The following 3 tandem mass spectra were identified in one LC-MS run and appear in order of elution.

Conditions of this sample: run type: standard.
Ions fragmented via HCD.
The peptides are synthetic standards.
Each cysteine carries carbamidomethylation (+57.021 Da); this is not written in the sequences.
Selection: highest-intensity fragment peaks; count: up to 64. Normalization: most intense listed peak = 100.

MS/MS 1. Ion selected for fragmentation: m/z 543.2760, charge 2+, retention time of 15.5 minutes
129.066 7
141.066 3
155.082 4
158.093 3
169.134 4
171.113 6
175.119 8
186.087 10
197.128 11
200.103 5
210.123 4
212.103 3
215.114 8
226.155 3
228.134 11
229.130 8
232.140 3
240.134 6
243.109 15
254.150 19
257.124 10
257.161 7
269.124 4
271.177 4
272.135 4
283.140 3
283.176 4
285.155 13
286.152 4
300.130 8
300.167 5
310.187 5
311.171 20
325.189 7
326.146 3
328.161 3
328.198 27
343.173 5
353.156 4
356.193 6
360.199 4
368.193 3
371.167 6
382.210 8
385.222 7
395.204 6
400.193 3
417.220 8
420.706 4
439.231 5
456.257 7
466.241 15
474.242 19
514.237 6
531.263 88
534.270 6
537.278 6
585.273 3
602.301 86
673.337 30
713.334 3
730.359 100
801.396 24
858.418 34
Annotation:
m/z 129.07: GA internal
m/z 158.09: y1-NH3
m/z 171.11: GL internal
m/z 175.12: y1
m/z 186.09: GAG internal
m/z 200.10: AGA internal
m/z 210.12: b3-H2O
m/z 215.11: y2-NH3
m/z 228.13: b3
m/z 232.14: y2
m/z 243.11: AGGG internal
m/z 257.12: GAGA internal
m/z 257.16: a4
m/z 285.16: b4
m/z 286.15: y3-NH3
m/z 328.20: a5
m/z 343.17: y4-NH3
m/z 356.19: b5
m/z 360.20: y4
m/z 395.20: b6-H2O
m/z 400.19: y5-NH3
m/z 417.22: y5
m/z 466.24: b7-H2O
m/z 474.24: y6
m/z 514.24: y7-NH3
m/z 531.26: y7
m/z 534.27: p-H2O++
m/z 537.28: b8-H2O
m/z 585.27: y8-NH3
m/z 602.30: y8
m/z 673.34: y9
m/z 713.33: y10-NH3
m/z 730.36: y10
m/z 801.40: y11
m/z 858.42: y12
Possible sequences:
- GGLGAGAAGGGGAGR	99%
Measured neutral mass: 1084.537 Da

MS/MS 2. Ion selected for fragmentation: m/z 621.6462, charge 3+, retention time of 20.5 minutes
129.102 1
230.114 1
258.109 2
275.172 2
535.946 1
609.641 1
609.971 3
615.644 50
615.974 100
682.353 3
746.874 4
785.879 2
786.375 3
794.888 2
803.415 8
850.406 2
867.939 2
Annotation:
m/z 129.10: y1-H2O
m/z 230.11: a2
m/z 258.11: b2
m/z 275.17: y2
m/z 535.95: y13+++
m/z 615.64: p-H2O+++
m/z 615.97: p-NH3+++
m/z 682.35: y11++
m/z 746.87: y12++
m/z 785.88: b13-H2O++
m/z 786.38: b13-NH3++
m/z 794.89: b13++
m/z 803.42: y13++
m/z 850.41: b14-NH3++
m/z 867.94: y14++
Possible sequences:
- QELEAQKRAFEEEQK	90%
Measured neutral mass: 1861.917 Da

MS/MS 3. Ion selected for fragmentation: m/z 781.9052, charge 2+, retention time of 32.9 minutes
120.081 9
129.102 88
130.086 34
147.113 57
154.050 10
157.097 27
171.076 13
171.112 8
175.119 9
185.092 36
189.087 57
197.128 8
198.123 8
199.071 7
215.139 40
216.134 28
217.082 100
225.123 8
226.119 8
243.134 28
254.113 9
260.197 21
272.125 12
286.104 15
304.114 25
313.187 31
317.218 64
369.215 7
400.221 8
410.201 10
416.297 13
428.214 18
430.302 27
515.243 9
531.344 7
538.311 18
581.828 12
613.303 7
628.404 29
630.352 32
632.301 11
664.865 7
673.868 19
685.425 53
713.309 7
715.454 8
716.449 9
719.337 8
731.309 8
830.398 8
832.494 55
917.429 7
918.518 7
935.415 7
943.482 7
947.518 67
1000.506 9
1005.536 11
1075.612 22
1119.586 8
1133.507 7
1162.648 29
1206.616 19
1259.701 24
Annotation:
m/z 120.08: immonium F
m/z 129.10: y1-H2O
m/z 130.09: y1-NH3
m/z 147.11: y1
m/z 157.10: SP-CO internal
m/z 171.11: LG internal
m/z 185.09: SP internal
m/z 189.09: a2
m/z 197.13: TL-H2O internal
m/z 198.12: SK-H2O internal
m/z 199.07: b2-H2O
m/z 215.14: TL internal
m/z 216.13: SK internal
m/z 217.08: b2
m/z 254.11: SPS-H2O internal
m/z 260.20: y2
m/z 272.13: SPS internal
m/z 286.10: b3-H2O
m/z 304.11: b3
m/z 313.19: PSK internal
m/z 317.22: y3
m/z 369.22: GPTL internal
m/z 400.22: SPSK internal
m/z 428.21: PSKD internal
m/z 430.30: y4
m/z 531.34: y5
m/z 538.31: y10++
m/z 581.83: y11++
m/z 628.40: y6
m/z 630.35: y12++
m/z 632.30: PSKDFG internal
m/z 664.87: y13-H2O++
m/z 673.87: y13++
m/z 685.43: y7
m/z 713.31: b7-H2O
m/z 832.49: y8
m/z 935.42: b9
m/z 947.52: y9
m/z 1075.61: y10
m/z 1133.51: b11
m/z 1162.65: y11
m/z 1259.70: y12
Possible sequences:
- SESPSKDFGPTLGLK	99%
Measured neutral mass: 1561.796 Da